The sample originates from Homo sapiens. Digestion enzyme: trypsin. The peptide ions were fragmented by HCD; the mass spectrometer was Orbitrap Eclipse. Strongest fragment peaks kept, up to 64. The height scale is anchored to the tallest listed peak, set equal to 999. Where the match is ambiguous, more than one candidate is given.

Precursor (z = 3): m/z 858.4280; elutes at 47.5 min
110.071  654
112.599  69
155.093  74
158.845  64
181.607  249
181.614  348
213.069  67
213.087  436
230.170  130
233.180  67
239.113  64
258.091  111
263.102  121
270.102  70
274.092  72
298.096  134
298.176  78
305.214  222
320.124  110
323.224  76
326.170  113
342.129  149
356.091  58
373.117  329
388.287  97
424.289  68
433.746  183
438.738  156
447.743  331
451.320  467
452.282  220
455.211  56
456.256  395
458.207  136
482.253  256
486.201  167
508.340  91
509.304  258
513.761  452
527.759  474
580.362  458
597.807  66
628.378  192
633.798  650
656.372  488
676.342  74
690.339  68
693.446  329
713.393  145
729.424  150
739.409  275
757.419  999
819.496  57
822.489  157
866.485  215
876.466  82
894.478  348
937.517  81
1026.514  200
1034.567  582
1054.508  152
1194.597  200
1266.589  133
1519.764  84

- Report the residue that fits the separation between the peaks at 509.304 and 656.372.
  A gap of 147.068 fits phenylalanine (F), residue mass 147.068.

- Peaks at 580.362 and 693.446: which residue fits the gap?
  The difference is 113.084, which corresponds to leucine or isoleucine (L/I), residue mass 113.084.

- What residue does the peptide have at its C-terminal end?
  That is lysine (K).

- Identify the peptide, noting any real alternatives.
  (tmtpro)-FGFTHC(cam)PDVC(cam)PEELEK(tmtpro)
Conf.: 0.99
Next best: nothing close

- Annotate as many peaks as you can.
  757.419  b(4)
110.071  imm. H
633.798  b(8)^2+
656.372  b(3)
527.759  b(6)^2+
451.320  y(1)
580.362  y(2)
213.087  int. PD
894.478  b(5)
447.743  b(5)^2+
373.117  int. C(cam)PD
693.446  y(3)
739.409  b(4)-H2O
509.304  b(2)
305.214  whole tag
452.282  b(1)
866.485  a(5)
1026.514  a(6)
628.378  a(3)
486.201  int. VC(cam)PE
822.489  y(4)
438.738  b(5)-H2O^2+
1054.508  b(6)
729.424  a(4)
298.096  int. HC(cam)
1266.589  b(8)
258.091  int. C(cam)P
1519.764  y(10)
876.466  b(5)-H2O
270.102  int. HC(cam)-CO
424.289  a(1)
239.113  int. TH